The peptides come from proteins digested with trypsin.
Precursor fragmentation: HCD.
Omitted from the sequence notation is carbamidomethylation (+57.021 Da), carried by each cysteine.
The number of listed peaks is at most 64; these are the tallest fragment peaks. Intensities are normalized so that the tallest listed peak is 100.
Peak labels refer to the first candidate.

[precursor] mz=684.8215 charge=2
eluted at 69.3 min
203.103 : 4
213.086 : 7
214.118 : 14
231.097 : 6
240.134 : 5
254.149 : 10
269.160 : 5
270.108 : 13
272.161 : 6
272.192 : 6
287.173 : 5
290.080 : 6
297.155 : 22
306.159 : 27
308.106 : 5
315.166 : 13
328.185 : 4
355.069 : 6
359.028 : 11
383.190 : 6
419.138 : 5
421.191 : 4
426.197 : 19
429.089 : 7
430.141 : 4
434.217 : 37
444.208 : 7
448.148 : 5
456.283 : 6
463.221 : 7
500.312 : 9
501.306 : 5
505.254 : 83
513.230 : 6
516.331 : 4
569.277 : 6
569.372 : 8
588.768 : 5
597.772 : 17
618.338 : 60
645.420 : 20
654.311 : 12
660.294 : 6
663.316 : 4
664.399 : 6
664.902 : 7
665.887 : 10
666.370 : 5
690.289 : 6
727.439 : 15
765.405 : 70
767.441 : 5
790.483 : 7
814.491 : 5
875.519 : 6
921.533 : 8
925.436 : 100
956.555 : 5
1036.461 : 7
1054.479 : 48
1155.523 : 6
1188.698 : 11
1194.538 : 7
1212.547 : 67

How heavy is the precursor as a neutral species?
The value is 1367.628 Da, the product of (m/z − 1.00728) and 2.

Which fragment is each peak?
{"y7+": 925.436, "y4+": 505.254, "y6+": 765.405, "y10+": 1212.547, "y5+": 618.338, "y8+": 1054.479, "y3+": 434.217, "y2+": 306.159, "b3-H2O+": 297.155, "b4-H2O+": 426.197, "y10-H2O++": 597.772, "b2+": 214.118, "b3+": 315.166, "b4+": 444.208, "y7++": 463.221, "internal TE-H2O": 213.086, "y8-H2O+": 1036.461, "y9+": 1155.523, "internal EC": 290.080, "internal TE": 231.097, "internal GTEC": 448.148, "a3+": 287.173, "internal CF": 308.106, "internal CFL": 421.191, "internal TE-CO": 203.103}

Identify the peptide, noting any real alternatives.
[+43.0058]-LGTECFLAQMR (0.99)

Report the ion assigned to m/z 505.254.
m/z 505.254 is identified as y4+, representing the last 4 residues (AQMR), charge 1+.

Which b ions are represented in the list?
b2, b3 and b4.

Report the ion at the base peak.
The identity of the m/z 925.436 peak is y7+: the last 7 residues (CFLAQMR), charge 1+.